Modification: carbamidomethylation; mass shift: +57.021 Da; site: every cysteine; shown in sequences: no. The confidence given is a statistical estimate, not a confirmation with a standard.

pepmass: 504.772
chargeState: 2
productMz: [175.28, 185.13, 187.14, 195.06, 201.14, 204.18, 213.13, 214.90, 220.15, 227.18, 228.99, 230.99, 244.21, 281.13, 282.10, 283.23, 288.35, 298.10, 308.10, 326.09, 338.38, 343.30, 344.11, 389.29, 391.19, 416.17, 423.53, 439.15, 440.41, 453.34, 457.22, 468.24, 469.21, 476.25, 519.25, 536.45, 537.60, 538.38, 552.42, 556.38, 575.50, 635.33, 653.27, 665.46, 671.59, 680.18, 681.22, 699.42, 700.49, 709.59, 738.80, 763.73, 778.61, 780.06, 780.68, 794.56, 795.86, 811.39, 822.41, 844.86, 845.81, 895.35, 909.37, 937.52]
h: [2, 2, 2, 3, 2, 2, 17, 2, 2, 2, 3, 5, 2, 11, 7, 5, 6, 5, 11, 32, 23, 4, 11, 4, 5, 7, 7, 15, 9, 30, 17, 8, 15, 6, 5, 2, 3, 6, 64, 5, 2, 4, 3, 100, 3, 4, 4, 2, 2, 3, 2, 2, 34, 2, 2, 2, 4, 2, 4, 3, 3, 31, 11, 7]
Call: [Acetyl]-STIIVDYR
Reliability: likely, 80%
Lower-ranked matches: something unlisted [unlikely, 20%]
Observed mass: 1007.529 Da
Labelled peaks:
* 175.28 = y1
* 213.13 = b2-H2O
* 326.09 = b3-H2O
* 338.38 = y2
* 344.11 = b3
* 440.41 = y7(2+)
* 453.34 = y3
* 457.22 = b4
* 538.38 = b5-H2O
* 552.42 = y4
* 556.38 = b5
* 665.46 = y5
* 671.59 = b6
* 778.61 = y6

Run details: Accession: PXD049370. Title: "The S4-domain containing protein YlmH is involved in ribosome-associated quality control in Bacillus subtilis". The sample under study is from Bacillus subtilis subsp. subtilis str. 168. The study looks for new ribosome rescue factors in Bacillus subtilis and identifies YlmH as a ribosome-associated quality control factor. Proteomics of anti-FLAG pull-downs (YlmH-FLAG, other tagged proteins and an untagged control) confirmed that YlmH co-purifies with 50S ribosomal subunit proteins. The sample: strain: 168; material: cells; medium: LB; extract: anti-FLAG affinity pull-down, in-gel tryptic digest. The proteins were cleaved with trypsin. Note that the instrument was Q Exactive Plus. Fragment masses are of low resolution, good to about 0.5 m/z.